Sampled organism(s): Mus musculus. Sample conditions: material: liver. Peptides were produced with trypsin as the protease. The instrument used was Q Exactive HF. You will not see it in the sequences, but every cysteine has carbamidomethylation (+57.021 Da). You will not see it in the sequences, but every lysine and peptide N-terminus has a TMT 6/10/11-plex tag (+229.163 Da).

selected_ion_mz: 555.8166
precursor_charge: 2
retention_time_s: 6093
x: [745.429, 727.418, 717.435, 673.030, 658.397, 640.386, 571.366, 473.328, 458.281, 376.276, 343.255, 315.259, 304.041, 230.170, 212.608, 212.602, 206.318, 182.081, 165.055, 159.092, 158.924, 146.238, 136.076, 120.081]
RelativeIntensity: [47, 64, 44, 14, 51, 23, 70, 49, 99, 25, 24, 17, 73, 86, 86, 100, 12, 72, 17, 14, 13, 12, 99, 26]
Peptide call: LDLSSLAY [high]
PTMs: only the fixed ones | Formula: C48[13C]4H84N9[15N]O16 | Calculated mass: 1109.6171 Da | Precursor error: +1.4 ppm | Intensity explained: 61% | Protein match: Frataxin, mitochondrial (Fxn, O35943) | Location: 195-202 | Specificity: one end was not made by the enzyme
Annotated peaks: 136.076 is immonium Y, 182.081 is y1+, 230.170 is tag ion, 315.259 is a1+, 343.255 is b1+, 458.281 is b2+, 571.366 is b3+, 640.386 is b4-H2O+, 658.397 is b4+, 717.435 is a5+, 727.418 is b5-H2O+, 745.429 is b5+